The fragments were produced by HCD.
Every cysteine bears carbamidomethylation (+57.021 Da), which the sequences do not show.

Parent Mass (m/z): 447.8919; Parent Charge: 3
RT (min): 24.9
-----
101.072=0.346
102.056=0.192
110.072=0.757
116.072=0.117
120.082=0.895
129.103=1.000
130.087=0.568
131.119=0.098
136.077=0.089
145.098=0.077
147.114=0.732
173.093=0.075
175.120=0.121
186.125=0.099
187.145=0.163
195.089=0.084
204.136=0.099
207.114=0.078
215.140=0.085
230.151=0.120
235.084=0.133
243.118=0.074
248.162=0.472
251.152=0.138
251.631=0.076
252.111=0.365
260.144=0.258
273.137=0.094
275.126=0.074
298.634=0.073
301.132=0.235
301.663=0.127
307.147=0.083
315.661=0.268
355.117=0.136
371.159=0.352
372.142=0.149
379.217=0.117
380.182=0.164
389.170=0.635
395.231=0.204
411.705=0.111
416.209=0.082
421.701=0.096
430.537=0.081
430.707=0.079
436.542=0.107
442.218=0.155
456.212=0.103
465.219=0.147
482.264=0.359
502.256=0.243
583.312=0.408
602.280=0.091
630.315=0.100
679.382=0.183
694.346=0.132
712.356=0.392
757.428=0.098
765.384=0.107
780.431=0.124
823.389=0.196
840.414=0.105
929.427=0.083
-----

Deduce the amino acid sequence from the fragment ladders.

The neutral mass calculated from the precursor m/z 447.8919 and charge 3+ is 1340.654 Da.

y-ion ladder, read starting at the C-terminus, from H2O plus a proton (19.018):
y1 147.114: +128.096 = K
y2 248.162: +101.048 = T
y3 395.231: +147.069 = F
y4 482.264: +87.033 = S
y5 583.312: +101.048 = T
y6 712.356: +129.044 = E
y7 840.414: +128.058 = Q
Spacing between the final y ion and MH+: 501.25 = a gap that this step does not resolve

b series from the N-terminal end, starting value H+ (1.007):
b2 252.111: +251.104 = a gap consistent with H + N
b3 389.170: +137.059 = H
b4 502.256: +113.086 = L/I
b5 630.315: +128.059 = Q

Reading, N- to C-terminus: [gap 251.104]HLQETSFTK (unresolved stretches are given as masses). Mass does not tell L from I, so L stands for either.

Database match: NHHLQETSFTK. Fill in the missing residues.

NH accounts for the 251.104 gap (calc. 251.102).
Peptide mass: 1340.647 Da (calculated).

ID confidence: almost certain
Ion assignments: 101.072: immonium Q, 102.056: immonium E, 110.072: immonium H, 116.072: y2-NH3++, 120.082: immonium F, 129.103: y1-H2O+, 130.087: y1-NH3+, 147.114: y1+, 195.089: b3++, 230.151: y2-H2O+, 235.084: b2-NH3+, 243.118: b4-NH3++, 248.162: y2+, 251.152: internal HL, 251.631: b4++, 252.111: b2+, 275.126: internal HH, 307.147: b5-NH3++, 315.661: b5++, 371.159: b3-H2O+, 372.142: b3-NH3+, 380.182: b6++, 389.170: b3+, 395.231: y3+, 411.705: y7-H2O++, 421.701: b7-H2O++, 430.707: b7++, 442.218: parent-NH3+++, 465.219: b8-H2O++, 482.264: y4+, 502.256: b4+, 583.312: y5+, 630.315: b5+, 694.346: y6-H2O+, 712.356: y6+, 823.389: y7-NH3+, 840.414: y7+, 929.427: b8-H2O+